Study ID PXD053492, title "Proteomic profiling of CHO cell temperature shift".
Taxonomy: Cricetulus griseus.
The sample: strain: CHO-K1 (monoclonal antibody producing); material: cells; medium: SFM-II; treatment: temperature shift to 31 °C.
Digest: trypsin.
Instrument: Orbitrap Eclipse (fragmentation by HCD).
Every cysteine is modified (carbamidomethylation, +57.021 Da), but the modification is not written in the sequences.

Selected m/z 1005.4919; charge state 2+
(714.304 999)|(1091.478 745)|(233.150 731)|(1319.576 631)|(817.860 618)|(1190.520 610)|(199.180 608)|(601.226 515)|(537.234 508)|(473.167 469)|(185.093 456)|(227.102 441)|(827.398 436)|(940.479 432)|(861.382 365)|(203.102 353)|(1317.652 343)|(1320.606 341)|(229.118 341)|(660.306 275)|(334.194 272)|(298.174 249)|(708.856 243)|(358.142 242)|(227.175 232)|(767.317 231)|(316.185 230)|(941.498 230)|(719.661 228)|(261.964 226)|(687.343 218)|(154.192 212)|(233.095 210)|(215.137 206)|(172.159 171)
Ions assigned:
* 233.150 = y2+ +TL
* 334.194 = y3+ +T
* 227.175 = b2+ +LI
* 827.398 = b7+
* 940.479 = b8+ +I
* 1317.652 = b11+ +FTE
* 215.137 = y2-H2O+
* 316.185 = y3-H2O+
* 199.180 = a2+
* 358.142 = int(PEM)
* 473.167 = int(PEMD)
* 601.226 = int(PEMDQ)
Best hit: LIPEMDQIFTEVEMTTL (0.90)
Formula: C89H144N18O30S2 | Error: -2.2 ppm | Share of listed intensity explained: 35% | Bonds covered: 6 of 16 | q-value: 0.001 | Measured neutral mass: 2008.969 Da | Specificity: one end was not made by the enzyme